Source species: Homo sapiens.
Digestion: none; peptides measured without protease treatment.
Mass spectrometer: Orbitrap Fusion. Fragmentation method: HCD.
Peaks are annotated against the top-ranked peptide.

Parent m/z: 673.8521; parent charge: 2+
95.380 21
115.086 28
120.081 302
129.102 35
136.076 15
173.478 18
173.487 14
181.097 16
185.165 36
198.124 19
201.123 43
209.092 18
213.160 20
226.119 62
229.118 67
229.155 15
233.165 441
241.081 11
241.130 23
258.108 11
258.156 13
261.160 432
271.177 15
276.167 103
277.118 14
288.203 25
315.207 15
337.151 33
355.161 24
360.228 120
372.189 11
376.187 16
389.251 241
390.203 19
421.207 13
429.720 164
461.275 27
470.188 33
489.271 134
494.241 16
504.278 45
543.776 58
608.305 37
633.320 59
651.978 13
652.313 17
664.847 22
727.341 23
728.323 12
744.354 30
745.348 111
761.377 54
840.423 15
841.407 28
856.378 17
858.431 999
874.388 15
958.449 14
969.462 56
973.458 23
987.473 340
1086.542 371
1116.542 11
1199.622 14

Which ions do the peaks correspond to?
{"y2": 288.20, "y3": 389.25, "y4": 504.28, "y5": 633.32, "y6": 761.38, "y7": 858.43, "y7^2": 429.72, "y8": 987.47, "y8^2": 494.24, "y9": 1086.54, "y9^2": 543.78, "y10": 1199.62, "b2": 261.16, "b3": 360.23, "b4": 489.27, "b8": 958.45, "b10^2": 608.31, "y2-NH3": 271.18, "y6-NH3": 744.35, "y6-H2O^2": 372.19, "y7-H2O": 840.42, "y7-NH3": 841.41, "y7-NH3^2": 421.21, "y8-H2O": 969.46, "a2": 233.17, "a4": 461.28, "precursor-H2O^2": 664.85, "internal LV-CO": 185.17, "internal PQ-CO": 198.12, "internal VE-CO": 201.12, "internal LV": 213.16, "internal PQ": 226.12, "internal VE": 229.12, "internal QE": 258.11, "internal TR": 258.16, "internal EPQ-H2O": 337.15, "internal EPQ": 355.16, "internal PQED": 470.19, "internal PQEDTR": 727.34, "F immonium": 120.08}

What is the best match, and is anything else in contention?
* FLVEPQEDTRL: 99%

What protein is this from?
Ubiquitin carboxyl-terminal hydrolase 11 (USP11, P51784), residues 232 to 242.

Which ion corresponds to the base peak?
At m/z 858.431: y7, corresponding to the last 7 residues (PQEDTRL), charge 1+.